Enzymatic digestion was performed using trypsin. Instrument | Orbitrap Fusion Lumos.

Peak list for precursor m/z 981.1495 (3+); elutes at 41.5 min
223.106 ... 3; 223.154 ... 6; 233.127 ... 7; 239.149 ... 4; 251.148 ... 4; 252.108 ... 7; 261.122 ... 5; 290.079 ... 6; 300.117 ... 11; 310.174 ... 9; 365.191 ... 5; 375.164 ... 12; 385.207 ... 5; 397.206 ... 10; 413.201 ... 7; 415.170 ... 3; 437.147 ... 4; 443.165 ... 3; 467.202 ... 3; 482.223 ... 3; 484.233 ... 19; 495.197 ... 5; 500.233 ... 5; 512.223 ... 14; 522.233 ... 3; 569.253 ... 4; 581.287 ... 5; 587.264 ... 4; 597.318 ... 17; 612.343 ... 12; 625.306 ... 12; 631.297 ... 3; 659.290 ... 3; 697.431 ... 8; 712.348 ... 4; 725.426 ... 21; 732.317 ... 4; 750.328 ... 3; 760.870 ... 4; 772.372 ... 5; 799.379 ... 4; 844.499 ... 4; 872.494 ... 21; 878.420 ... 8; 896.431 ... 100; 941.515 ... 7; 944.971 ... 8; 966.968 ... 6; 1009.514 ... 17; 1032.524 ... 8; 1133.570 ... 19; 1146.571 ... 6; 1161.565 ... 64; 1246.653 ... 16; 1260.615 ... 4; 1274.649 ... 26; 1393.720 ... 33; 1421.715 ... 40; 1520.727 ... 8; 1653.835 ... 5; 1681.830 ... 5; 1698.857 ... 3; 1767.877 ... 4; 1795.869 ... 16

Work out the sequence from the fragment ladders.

The precursor, m/z 981.1495 with charge state 3+, has neutral mass 2940.427 Da.

The y series is read from the C-terminus and starts from water plus a proton (19.018):
y2 310.174: +291.156 = maybe K + Y; order not shown
y3 397.206: +87.032 = S
y4 484.233: +87.027 = S
y5 597.318: +113.085 = L/I
y6 712.348: +115.030 = D
y7 799.379: +87.031 = S
y8 896.431: +97.052 = P
y9 1009.514: +113.083 = L/I
y10 1146.571: +137.057 = H
y11 1260.615: +114.044 = N
y13 1520.727: +260.112 = maybe L/I + M(+15.99), or P + Y; order not shown
Step from the final y ion to the whole peptide (MH+): 1420.71 = an unassigned stretch

The b-ion series, read from the N-terminus, with a start of 1.007 (one proton):
b? 612.343: +611.336 = an unassigned stretch
b? 725.426: +113.083 = L/I
b? 872.494: +147.068 = F
b? 1032.524: +160.030 = C(+57.02)
b? 1161.565: +129.041 = E
b? 1274.649: +113.084 = L/I
b? 1421.715: +147.066 = F
b? 1681.830: +260.115 = maybe L/I + M(+15.99), or P + Y; order not shown
b? 1795.869: +114.039 = N

So far the sequence reads {611.336}LFC[+57.0215]ELF{260.115}NHLPSDLSS{291.156}, with masses in place of the unread parts. Read L as L or I.

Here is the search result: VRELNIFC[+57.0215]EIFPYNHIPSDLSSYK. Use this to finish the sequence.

The gap of 611.336 is VRELN, calculated 611.339.
The gap of 260.115 is PY, calculated 260.116.
The gap of 291.156 is YK, calculated 291.158.
Its calculated mass is 2940.448 Da, and the precursor gives 2940.427.

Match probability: 99%
Fragment assignments:
HI-CO internal	223.154
PY-CO internal	233.127
b2-NH3	239.149
HI internal	251.148
NH internal	252.108
PY internal	261.122
C[+57.0215]E internal	290.079
PSD internal	300.117
y2	310.174
NHI internal	365.191
PYN internal	375.164
y3	397.206
IPSD internal	413.201
YNH internal	415.170
FC[+57.0215]E internal	437.147
y4	484.233
PSDLS internal	500.233
PYNH internal	512.223
FPYN internal	522.233
b9^2	581.287
PSDLSS internal	587.264
y5	597.318
b5	612.343
PYNHI internal	625.306
a6	697.431
y6	712.348
b6	725.426
y13^2	760.870
y7	799.379
a7	844.499
b7	872.494
y8-H2O	878.420
y8	896.431
b15^2	966.968
y9	1009.514
b8	1032.524
a9	1133.570
y10	1146.571
b9	1161.565
a10	1246.653
y11	1260.615
b10	1274.649
a11	1393.720
b11	1421.715
y13	1520.727
a13	1653.835
b13	1681.830
a14	1767.877
b14	1795.869